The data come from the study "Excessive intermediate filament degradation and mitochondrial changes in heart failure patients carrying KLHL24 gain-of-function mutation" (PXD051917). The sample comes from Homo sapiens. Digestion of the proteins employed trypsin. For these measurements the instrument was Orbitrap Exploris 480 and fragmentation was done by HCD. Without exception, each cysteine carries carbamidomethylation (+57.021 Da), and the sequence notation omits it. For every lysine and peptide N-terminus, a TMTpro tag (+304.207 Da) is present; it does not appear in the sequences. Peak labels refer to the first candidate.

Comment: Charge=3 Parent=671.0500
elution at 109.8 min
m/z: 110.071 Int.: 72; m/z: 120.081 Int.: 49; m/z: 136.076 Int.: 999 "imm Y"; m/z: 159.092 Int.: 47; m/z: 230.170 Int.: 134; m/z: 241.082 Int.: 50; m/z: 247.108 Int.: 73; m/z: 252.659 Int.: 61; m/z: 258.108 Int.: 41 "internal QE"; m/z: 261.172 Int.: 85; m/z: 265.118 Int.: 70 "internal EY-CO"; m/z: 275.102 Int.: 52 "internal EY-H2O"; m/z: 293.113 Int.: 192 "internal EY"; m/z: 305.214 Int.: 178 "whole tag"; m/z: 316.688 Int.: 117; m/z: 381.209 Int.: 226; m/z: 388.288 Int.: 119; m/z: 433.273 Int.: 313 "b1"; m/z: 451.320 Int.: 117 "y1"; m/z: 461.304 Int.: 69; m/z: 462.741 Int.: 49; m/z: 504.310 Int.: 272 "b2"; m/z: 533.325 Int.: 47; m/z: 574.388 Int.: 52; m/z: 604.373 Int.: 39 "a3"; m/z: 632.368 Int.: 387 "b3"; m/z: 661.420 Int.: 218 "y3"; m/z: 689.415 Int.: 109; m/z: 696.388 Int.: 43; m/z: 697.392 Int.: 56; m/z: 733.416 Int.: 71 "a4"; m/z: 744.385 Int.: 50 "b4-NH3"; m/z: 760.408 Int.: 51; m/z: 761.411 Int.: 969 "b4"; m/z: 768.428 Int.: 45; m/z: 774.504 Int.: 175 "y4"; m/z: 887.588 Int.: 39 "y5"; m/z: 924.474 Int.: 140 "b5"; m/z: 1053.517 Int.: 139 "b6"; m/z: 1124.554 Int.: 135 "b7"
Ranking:
1) QAQEYEALLN[Ammonia-loss]IK 0.75
2) something else 0.25
Neutral mass: 2010.128 Da